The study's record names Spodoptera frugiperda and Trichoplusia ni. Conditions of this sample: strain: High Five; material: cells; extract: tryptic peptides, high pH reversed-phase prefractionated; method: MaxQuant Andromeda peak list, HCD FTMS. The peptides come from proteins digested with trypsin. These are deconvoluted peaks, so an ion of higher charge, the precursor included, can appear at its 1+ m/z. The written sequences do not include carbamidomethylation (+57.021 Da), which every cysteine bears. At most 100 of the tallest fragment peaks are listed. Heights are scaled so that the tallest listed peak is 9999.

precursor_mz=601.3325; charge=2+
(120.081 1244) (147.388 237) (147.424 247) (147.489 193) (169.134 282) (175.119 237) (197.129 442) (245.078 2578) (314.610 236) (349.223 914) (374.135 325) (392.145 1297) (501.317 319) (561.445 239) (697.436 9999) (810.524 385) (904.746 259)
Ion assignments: imm F (120.081) | PV-CO internal (169.134) | y1 (175.119) | PV internal (197.129) | b2 (245.078) | y7++ (349.223) | b3-H2O (374.135) | b3 (392.145) | y5 (501.317) | y7 (697.436) | y8 (810.524)
Interpretation: EDFLPVLAAAR
ID confidence: confident, 99%
Alternative assignments: -
Chemical formula: C55H88N14O16; Precursor mass error: +0.1 ppm; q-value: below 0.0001; Order taken from the database: E1-D2, P5-V6, L7-A10